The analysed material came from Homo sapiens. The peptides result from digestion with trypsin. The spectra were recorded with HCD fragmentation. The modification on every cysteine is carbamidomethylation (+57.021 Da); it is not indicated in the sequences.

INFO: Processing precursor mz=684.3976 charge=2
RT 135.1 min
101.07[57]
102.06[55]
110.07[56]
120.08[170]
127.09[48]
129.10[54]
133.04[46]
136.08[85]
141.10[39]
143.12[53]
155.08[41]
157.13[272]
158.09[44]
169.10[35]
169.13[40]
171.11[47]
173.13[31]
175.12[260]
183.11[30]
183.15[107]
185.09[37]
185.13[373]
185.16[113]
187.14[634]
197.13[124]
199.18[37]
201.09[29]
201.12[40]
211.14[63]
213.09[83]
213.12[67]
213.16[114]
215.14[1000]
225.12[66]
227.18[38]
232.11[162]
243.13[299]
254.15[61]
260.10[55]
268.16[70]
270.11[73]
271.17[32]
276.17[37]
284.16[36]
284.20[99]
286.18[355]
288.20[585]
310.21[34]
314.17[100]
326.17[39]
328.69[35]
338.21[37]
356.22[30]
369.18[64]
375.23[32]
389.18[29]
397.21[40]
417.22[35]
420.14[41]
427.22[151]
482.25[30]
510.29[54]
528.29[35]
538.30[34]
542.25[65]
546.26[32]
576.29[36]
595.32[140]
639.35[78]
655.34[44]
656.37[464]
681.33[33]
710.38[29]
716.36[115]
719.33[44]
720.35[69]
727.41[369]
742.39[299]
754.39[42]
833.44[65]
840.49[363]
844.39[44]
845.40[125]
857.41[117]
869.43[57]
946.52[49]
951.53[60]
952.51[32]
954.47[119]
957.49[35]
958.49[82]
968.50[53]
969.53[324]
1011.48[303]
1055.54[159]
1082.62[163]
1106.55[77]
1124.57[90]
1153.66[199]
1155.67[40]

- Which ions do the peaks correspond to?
  y1 +R	175.12
y2 +I	288.20
y5 +PR(+0.98)N	656.37
y6 +A	727.41
y7 +L	840.49
y8 +E	969.53
y9 +I	1082.62
y10 +A	1153.66
b2 +TL	215.14
b3 +A	286.18
b5 +IE	528.29
y1-NH3	158.09
y2-NH3	271.17
y5-NH3	639.35
y6-NH3	710.38
y8-H2O	951.53
y8-NH3	952.51
b2-H2O	197.13
b3-H2O	268.16
b5-H2O	510.29
a2	187.14
LA-CO internal	157.13
LA internal	185.13
IE-H2O internal	225.12
IE internal	243.13
immonium E	102.06

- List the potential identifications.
  TLAIELAPR(+0.98)NIR
P(correct): 0.90
Close rivals: none in contention

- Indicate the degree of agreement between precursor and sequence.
  m/z calculated: 684.4039. Resulting error: -9.2 ppm.

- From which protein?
  Putative dehydrogenase/reductase SDR family member 4-like 1 (DHRS4L1, P0CG22), residues 198 to 209; the same sequence is also encoded elsewhere (other genes: 2).

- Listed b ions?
  b2, b3 and b5.